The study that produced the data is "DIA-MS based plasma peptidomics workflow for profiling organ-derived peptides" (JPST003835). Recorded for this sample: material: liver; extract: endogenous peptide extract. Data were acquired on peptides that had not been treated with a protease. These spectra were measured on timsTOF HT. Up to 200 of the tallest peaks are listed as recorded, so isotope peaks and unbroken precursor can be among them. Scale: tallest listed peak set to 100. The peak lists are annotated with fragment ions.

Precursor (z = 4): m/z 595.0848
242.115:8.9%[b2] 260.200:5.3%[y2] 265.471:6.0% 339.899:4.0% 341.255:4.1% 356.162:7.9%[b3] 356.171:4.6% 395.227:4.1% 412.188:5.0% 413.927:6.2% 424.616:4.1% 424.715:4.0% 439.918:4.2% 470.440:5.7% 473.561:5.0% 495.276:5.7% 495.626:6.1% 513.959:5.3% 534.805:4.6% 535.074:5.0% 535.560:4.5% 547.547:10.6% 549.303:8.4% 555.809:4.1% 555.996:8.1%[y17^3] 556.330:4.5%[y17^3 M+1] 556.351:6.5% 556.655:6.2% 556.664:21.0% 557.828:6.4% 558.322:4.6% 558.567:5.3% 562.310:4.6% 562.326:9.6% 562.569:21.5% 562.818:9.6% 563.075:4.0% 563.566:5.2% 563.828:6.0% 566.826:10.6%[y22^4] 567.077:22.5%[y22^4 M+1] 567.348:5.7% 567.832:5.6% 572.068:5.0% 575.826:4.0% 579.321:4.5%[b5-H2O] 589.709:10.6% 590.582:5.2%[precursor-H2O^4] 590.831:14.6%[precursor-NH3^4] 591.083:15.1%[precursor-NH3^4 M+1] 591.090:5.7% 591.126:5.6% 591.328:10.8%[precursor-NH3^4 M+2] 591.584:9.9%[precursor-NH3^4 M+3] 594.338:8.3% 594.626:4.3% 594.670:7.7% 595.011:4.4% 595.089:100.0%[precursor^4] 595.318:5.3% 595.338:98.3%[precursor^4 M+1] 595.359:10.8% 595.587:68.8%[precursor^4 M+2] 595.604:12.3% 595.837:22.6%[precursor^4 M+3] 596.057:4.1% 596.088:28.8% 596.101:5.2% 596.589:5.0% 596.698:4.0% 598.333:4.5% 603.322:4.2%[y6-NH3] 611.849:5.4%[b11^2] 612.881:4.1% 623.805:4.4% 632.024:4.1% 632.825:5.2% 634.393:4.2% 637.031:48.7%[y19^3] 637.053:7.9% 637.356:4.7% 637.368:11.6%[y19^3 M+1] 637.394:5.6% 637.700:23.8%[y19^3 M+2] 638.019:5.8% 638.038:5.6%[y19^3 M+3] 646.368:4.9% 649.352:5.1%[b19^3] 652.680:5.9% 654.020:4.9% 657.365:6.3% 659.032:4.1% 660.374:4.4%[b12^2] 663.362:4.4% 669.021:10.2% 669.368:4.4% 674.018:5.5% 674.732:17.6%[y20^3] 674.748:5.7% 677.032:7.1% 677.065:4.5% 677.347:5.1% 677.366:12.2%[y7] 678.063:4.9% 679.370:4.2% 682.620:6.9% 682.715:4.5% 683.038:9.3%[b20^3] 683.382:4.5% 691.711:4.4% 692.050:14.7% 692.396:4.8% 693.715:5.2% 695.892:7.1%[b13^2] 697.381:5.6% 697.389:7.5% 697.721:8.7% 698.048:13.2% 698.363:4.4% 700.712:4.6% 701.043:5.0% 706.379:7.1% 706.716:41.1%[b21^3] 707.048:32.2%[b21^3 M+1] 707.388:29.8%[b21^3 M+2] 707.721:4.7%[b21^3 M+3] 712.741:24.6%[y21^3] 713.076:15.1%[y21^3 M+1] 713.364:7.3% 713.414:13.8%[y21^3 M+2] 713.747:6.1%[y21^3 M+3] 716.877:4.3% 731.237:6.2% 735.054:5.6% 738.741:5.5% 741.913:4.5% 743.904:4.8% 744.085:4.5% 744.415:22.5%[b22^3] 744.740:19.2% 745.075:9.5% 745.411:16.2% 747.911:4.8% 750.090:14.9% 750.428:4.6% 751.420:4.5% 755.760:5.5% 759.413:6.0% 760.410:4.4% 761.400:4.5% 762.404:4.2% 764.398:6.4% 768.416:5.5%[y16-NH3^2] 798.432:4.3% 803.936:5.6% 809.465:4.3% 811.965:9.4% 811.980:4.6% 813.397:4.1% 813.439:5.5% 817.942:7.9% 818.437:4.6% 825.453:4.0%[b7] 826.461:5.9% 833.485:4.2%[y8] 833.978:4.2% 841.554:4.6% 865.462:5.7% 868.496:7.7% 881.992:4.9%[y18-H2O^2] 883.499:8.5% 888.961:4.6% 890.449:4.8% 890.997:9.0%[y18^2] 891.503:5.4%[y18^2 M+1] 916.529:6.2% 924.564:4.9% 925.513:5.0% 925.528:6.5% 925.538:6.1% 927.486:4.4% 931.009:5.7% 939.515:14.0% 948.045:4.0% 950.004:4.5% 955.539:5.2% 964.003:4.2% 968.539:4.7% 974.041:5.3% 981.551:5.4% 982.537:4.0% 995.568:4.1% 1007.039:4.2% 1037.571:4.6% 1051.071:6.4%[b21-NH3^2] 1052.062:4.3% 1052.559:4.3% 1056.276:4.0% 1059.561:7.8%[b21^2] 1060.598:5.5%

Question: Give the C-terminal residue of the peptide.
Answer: K (lysine).

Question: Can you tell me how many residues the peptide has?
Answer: Residues: 23.

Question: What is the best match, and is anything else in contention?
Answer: [+42.0106]-AQNLKDLAGRLPAGPRGMGTALK 0.98